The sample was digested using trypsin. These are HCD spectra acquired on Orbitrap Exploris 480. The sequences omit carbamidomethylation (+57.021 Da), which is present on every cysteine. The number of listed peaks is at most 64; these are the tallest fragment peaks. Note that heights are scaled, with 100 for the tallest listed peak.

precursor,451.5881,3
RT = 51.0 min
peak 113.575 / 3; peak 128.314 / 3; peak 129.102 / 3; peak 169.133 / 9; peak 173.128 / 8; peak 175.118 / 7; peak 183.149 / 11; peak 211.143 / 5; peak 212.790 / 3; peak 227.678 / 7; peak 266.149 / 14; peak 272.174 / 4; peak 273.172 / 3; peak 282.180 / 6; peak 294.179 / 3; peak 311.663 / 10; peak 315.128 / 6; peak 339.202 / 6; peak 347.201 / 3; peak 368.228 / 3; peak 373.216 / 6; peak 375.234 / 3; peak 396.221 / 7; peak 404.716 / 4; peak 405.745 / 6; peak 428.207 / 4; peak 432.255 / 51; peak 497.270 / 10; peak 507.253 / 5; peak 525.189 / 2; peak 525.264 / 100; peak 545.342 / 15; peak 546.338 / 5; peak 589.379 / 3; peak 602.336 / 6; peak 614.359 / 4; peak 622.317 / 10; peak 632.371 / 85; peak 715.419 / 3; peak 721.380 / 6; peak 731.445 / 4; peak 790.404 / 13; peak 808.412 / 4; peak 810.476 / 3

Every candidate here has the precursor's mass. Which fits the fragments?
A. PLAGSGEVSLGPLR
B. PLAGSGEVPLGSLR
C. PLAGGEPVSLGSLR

C; PLAGGEPVSLGSLR. Matching the b and y ions to the spectrum gives 4 for A, 9 for B and 15 for C.

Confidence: almost certain, 99%
Peaks accounted for:
175.118: y1 +R
375.234: y3 +SL
432.255: y4 +G
545.342: y5 +L
273.172: y5^2
632.371: y6 +S
731.445: y7 +V
211.143: b2 +PL
282.180: b3 +A
339.202: b4 +G
396.221: b5 +G
525.264: b6 +E
622.317: b7 +P
721.380: b8 +V
808.412: b9 +S
614.359: y6-18
810.476: y8-18
405.745: y8-18^2
507.253: b6-18
790.404: b9-18
183.149: a2
368.228: a5
497.270: a6
315.128: internal AGGE